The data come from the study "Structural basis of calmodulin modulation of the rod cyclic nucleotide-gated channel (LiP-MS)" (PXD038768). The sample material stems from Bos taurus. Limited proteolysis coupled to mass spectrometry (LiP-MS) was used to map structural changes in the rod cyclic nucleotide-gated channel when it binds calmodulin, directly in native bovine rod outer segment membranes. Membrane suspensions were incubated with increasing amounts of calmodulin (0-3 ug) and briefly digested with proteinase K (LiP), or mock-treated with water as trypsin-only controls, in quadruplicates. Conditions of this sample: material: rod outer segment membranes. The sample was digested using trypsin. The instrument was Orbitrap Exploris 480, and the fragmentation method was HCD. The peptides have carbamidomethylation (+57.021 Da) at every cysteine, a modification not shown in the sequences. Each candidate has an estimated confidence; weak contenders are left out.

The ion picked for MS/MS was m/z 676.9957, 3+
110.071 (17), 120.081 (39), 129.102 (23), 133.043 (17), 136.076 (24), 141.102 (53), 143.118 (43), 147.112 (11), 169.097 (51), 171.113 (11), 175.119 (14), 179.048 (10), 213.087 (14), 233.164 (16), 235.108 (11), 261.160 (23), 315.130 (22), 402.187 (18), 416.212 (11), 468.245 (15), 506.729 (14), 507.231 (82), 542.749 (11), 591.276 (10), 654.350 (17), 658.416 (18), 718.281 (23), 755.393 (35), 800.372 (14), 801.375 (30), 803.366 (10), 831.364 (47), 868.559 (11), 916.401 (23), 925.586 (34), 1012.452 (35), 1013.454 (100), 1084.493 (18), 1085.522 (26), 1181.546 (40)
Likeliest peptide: TYSHDNIICGITSVSFSK (very likely)
Mods: only the fixed ones | Elemental formula: C88H137N23O30S | Monoisotopic mass: 2027.9622 Da | Intensity explained: 29% | Cleavages seen: 7 of 17 | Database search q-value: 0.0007 | Protein match: Guanine nucleotide-binding protein G(I)/G(S)/G(T) subunit beta-1 (GNB1, P62871) | Observed mass: 2027.965 Da | Termini: one end was not made by the enzyme | Residues whose order the peaks leave open: T1-N6, C9-I11, S13-V14, S15-S17
Fragment assignments: 110.071 Imm-H; 120.081 Imm-F; 129.102 y1-H2O+; 133.043 Imm-C(cam); 136.076 Imm-Y; 147.112 y1+; 468.245 y4+; 654.350 y6+; 718.281 b6+; 755.393 y7+; 803.366 a7+; 831.364 b7+; 1085.522 y10+